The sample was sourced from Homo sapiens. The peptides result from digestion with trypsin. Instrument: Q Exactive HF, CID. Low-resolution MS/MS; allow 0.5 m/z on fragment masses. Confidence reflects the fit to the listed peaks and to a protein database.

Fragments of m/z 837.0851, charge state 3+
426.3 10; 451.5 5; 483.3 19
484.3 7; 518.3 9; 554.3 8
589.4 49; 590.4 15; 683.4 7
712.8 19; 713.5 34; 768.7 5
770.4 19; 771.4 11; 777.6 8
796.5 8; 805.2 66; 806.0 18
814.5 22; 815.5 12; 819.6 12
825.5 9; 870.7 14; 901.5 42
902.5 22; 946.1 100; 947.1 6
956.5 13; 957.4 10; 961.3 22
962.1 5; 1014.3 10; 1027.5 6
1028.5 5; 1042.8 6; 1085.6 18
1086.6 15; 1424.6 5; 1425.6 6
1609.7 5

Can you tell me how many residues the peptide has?
The peptide has 25 residues.

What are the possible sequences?
1) (+304.21)-AAAAPGASPSPGGDAAWSEAGPGPR (firm)

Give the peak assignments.
y17++ at 805.2 | b4 at 589.4 | b8 at 901.5 | b8 M+1 at 902.5 | b7 at 814.5 | y21++ at 961.3 | y8 at 770.4 | y15++ at 712.8 | y5 at 483.3 | b10 at 1085.6 | b4 M+1 at 590.4 | b10 M+1 at 1086.6 | b17++ at 870.7 | y9 at 956.5 | b7 M+1 at 815.5 | y8 M+1 at 771.4 | b20++ at 1014.3 | y9 M+1 at 957.4 | y4 at 426.3 | b3 at 518.3 | b16++ at 777.6 | b7-H2O at 796.5 | y6 at 554.3 | y7 at 683.4 | y5 M+1 at 484.3 | y10 at 1027.5 | b21++ at 1042.8 | y15 M+1 at 1425.6 | b8++ at 451.5 | y15 at 1424.6 | y10 M+1 at 1028.5

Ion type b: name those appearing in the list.
b3, b4, b7, b8, b10, b16, b17, b20 and b21.

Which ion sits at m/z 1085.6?
m/z: 1085.6 | Ion: b10 | Description: the first 10 residues (AAAAPGASPS), charge 1+

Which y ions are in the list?
y4, y5, y6, y7, y8, y9, y10, y15, y17 and y21.

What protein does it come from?
DNA mismatch repair protein Msh6 (MSH6, P52701), residues 34 to 58.